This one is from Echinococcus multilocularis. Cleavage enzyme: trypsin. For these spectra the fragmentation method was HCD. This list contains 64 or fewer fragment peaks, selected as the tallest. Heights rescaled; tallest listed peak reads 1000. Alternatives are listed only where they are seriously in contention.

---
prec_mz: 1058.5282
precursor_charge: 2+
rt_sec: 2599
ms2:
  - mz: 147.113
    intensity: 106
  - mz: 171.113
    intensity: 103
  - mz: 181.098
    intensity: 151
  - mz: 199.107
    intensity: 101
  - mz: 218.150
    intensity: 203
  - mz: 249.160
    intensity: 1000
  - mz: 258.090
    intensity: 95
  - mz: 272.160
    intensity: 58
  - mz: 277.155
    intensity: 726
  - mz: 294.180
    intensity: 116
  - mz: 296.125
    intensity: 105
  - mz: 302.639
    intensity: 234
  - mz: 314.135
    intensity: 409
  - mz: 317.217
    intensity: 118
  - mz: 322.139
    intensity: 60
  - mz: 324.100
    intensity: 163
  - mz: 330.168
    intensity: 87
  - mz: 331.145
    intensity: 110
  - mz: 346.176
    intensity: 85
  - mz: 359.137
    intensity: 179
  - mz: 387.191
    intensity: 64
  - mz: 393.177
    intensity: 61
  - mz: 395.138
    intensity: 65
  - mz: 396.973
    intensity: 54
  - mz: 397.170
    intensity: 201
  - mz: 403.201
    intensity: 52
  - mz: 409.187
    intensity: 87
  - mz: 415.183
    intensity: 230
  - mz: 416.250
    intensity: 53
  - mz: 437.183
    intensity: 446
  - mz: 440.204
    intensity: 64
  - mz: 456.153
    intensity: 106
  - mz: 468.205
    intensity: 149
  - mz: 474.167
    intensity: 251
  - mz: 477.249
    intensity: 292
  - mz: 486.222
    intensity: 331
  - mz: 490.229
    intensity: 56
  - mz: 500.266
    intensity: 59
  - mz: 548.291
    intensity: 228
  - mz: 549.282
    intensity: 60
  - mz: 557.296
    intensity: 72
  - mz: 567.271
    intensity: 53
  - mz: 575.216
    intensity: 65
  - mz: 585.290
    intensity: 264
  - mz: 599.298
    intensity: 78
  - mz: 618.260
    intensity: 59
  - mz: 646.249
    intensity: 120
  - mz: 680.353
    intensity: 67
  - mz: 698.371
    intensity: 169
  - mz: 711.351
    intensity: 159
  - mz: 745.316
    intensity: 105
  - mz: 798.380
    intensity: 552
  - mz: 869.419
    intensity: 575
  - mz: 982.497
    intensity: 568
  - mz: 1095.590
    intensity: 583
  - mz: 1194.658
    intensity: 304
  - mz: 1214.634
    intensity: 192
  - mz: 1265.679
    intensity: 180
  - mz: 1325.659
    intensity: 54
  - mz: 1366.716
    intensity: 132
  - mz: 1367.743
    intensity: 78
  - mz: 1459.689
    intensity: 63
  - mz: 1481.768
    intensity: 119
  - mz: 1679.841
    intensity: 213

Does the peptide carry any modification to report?
Yes. Modification entry: carbamidomethylation on C3 and carbamidomethylation on C16.

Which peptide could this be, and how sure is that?
IYC[Carbamidomethyl]PTDTAVLLASYAC[Carbamidomethyl]VAK (prob. 99%)

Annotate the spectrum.
y1 (147.113); y2 (218.150); y3 (317.217); y4 (477.249); y5 (548.291); y6 (711.351); y7 (798.380); y8 (869.419); y9 (982.497); y10 (1095.590); y11 (1194.658); y12 (1265.679); y14 (1481.768); b2 (277.155); b3 (437.183); a2 (249.160); a3 (409.187); int AV (171.113); int PT-H2O (181.098); int PT (199.107); int C[Carbamidomethyl]P (258.090); int TAV (272.160); int PTD-H2O (296.125); int PTD (314.135); int ASY (322.139); int YC[Carbamidomethyl] (324.100); int AC[Carbamidomethyl]V (331.145); int C[Carbamidomethyl]PT (359.137); int ASYA (393.177); int YAC[Carbamidomethyl] (395.138); int PTDT (415.183); int C[Carbamidomethyl]PTD (474.167); int PTDTA (486.222); int PTDTAV (585.290)

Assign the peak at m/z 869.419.
m/z 869.419 is due to y8, that is, the last 8 residues (ASYACVAK), charge 1+.

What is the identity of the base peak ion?
At m/z 249.160 the ion is a2, which denotes the first 2 residues (IY), charge 1+, minus CO.

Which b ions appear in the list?
b2 and b3.

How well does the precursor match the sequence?
Using the theoretical m/z of 1058.5263, one obtains an error of +1.8 ppm.